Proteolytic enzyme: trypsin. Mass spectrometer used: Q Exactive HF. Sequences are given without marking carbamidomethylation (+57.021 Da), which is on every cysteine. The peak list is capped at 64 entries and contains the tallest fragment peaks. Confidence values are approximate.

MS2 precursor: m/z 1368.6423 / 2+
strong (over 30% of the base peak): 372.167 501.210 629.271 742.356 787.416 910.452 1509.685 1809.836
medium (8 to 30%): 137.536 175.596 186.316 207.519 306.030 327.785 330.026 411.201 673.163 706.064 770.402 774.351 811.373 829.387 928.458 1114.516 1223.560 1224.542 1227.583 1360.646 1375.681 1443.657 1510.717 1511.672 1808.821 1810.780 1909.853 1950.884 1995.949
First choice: AYHEQISVGEITNACFEPANQMVK
ID confidence: 90%
Alternatives: none
Modified residues: only the fixed ones
Calculated monoisotopic mass: 2735.2683 Da
Precursor error: +0.6 ppm
Matched intensity: 66%
Bond coverage: 10 of 23
Stretches of unproven order: A1-H3, G9-E10, T12-A14, C15-E17, P18-K24
Labelled peaks:
787.416: y7
629.271: b5
742.356: b6
372.167: b3
910.452: b8-H2O
501.210: b4
1809.836: y16 13C
1509.685: y13
1114.516: b10
1808.821: y16
811.373: b7-H2O
829.387: b7
1223.560: y10
411.201: internal PANQ
928.458: b8